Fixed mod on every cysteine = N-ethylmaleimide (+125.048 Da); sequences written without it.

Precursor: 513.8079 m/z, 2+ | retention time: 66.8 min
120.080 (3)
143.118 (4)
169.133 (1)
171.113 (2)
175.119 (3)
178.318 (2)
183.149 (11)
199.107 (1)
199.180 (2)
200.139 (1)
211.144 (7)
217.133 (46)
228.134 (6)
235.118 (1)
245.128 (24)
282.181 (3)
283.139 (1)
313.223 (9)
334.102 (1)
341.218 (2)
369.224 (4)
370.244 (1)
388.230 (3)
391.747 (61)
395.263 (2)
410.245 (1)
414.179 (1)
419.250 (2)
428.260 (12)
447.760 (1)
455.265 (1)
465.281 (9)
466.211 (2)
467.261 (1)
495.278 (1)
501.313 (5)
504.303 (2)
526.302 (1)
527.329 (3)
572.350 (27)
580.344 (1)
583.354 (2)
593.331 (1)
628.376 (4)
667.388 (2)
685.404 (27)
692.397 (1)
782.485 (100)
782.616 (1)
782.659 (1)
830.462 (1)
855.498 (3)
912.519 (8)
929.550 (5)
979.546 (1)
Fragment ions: 782.49 = y7, 391.75 = y7++, 217.13 = a2, 572.35 = y5, 245.13 = b2, 183.15 = internal-PI-CO, 465.28 = y8++, 211.14 = internal-PI, 501.31 = y4, 929.55 = y8, 282.18 = internal-PIA, 388.23 = y3, 120.08 = immonium F, 175.12 = y1, 395.26 = internal-PIAL, 526.30 = b5, 455.27 = b4
Hits:
1) PFPIALVNR	high, 99%
Modifications: none
Calculated monoisotopic mass: 1025.6022 Da
Matched intensity: 72%
Backbone bonds with an ion: 6 of 8
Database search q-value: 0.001
Measured neutral mass: 1025.601 Da
Residues the ladder does not order: P3-I4, V7-N8

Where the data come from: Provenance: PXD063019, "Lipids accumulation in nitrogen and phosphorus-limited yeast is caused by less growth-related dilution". Species in the dataset: Yarrowia lipolytica and Rhodotorula toruloides. Experimental condition: strain: IFO0880; material: cells; method: label-free data-dependent acquisition, Orbitrap Fusion Lumos. The digest was prepared with trypsin. Note that fragmentation was by HCD.